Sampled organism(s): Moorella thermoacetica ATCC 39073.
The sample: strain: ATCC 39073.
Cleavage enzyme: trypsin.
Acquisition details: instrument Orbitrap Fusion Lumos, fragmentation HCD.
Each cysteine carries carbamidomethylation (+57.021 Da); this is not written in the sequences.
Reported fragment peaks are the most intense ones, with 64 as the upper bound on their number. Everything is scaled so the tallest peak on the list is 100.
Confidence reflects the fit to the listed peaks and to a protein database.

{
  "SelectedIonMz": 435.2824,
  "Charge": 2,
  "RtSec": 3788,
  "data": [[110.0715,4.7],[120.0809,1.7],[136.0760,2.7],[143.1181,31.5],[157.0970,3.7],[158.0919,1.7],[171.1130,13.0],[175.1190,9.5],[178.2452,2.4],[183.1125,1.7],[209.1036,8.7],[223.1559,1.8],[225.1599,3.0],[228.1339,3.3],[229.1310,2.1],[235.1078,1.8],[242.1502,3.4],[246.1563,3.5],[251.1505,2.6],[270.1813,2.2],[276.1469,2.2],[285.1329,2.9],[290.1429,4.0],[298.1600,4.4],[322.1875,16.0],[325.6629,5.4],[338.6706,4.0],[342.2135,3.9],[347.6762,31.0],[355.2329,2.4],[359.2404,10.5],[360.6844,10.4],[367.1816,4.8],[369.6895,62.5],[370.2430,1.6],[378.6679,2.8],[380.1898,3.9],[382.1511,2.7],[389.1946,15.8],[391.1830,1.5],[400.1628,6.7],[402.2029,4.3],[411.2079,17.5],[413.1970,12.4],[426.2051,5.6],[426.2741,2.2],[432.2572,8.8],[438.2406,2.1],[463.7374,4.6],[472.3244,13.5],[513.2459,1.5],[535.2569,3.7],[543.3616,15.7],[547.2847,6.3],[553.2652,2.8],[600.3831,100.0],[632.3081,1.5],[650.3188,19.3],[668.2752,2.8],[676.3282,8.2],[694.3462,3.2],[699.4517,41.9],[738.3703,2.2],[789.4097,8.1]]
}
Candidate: GLVGAILAR - confident, 99%
Mods: none
Molecular formula: C39H72N12O10
Calculated mass: 868.5494 Da
Error: +0.9 ppm
Explained intensity: 45%
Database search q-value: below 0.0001
Neutral mass: 868.550 Da
Residues the ladder does not order: G1-L2
Explained peaks: 143.1181 = a2 | 157.0970 = int VG | 158.0919 = y1-17 | 171.1130 = b2 | 175.1190 = y1 | 228.1339 = int VGA | 229.1310 = y2-17 | 242.1502 = int GAI | 246.1563 = y2 | 270.1813 = b3 | 342.2135 = y3-17 | 355.2329 = int GAIL | 359.2404 = y3 | 426.2741 = parent-18^2 | 472.3244 = y4 | 543.3616 = y5 | 600.3831 = y6 | 699.4517 = y7
Another precursor seems to contribute: IDFHLEDSLGR (3+, m/z 434.55): 432.2572 = y4 | 513.2459 = b4 | 547.2847 = y5 | 676.3282 = y6 | 789.4097 = y7